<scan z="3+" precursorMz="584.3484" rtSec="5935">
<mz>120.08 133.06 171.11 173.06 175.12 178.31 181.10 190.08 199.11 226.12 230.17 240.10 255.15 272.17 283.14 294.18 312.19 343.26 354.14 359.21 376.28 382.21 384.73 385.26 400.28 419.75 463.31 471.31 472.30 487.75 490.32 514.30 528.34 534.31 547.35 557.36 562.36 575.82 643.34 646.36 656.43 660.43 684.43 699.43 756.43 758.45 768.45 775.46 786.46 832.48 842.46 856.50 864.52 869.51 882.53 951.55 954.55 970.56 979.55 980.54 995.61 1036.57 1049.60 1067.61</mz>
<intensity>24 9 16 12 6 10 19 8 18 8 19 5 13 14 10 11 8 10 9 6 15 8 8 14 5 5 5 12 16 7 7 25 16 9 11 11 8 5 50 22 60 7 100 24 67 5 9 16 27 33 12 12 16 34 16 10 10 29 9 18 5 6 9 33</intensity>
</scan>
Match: [TMT6plex]-LGAGGVPTILEELPR [0.99]
Calculated mass: 1750.0192 Da
Share of listed intensity explained: 60%
Bond coverage: 13 of 14
Measured neutral mass: 1750.023 Da
Order not fixed by the main ion series: G5-V6
Ion assignments:
- b6, 684.43
- y6, 756.43
- a6, 656.43
- y5, 643.34
- y7, 869.51
- y9, 1067.61
- y8, 970.56
- y4, 514.30
- int(PT-H2O), 181.10
- tag ion, 230.17
- int(PT), 199.11
- b8, 882.53
- b8-H2O, 864.52
- int(PT-CO), 171.11
- b4, 528.34
- y3, 385.26
- y2, 272.17
- y2-NH3, 255.15
- b3, 471.31
- int(PTI-H2O), 294.18
- b1, 343.26
- y9-H2O, 1049.60
- y9 2+, 534.31
- int(PTI), 312.19
- y1, 175.12
- b2, 400.28
- b9, 995.61

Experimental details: Biological source: Arabidopsis thaliana. Sample conditions: strain: Col-4; material: seedlings; genotype: wild type; medium: half-strength Murashige and Skoog, 1% sucrose, agar; fraction: 5. Proteins were proteolysed with trypsin. Fragmentation was carried out by HCD, with Orbitrap Fusion Lumos as the instrument.